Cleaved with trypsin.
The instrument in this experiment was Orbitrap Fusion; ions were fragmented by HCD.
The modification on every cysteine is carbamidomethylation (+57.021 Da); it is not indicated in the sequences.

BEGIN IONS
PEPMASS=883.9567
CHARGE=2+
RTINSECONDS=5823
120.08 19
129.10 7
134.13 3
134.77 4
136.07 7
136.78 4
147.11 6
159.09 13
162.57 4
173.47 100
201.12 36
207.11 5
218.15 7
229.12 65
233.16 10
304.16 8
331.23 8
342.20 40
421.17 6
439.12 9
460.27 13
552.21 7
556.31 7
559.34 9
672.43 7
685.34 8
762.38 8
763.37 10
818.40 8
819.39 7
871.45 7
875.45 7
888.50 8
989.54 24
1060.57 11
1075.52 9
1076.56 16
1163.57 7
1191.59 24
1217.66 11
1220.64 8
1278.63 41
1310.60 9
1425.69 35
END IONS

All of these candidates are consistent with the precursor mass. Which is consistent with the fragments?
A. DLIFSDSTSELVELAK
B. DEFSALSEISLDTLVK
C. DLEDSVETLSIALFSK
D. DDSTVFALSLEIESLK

Choose A, DLIFSDSTSELVELAK. The number of matched b and y ions is 13 for A, 1 for B, 2 for C and 1 for D.

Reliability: very high
Fragment matches: y1+ (147.11), y2+ (218.15), y3+ (331.23), y4+ (460.27), y5+ (559.34), y6+ (672.43), y8+ (888.50), y9+ (989.54), y10+ (1076.56), y11+ (1191.59), y12+ (1278.63), y13+ (1425.69), b2+ (229.12), b3+ (342.20), y1-H2O+ (129.10), a2+ (201.12), precursor-NH3++ (875.45), immonium F (120.08)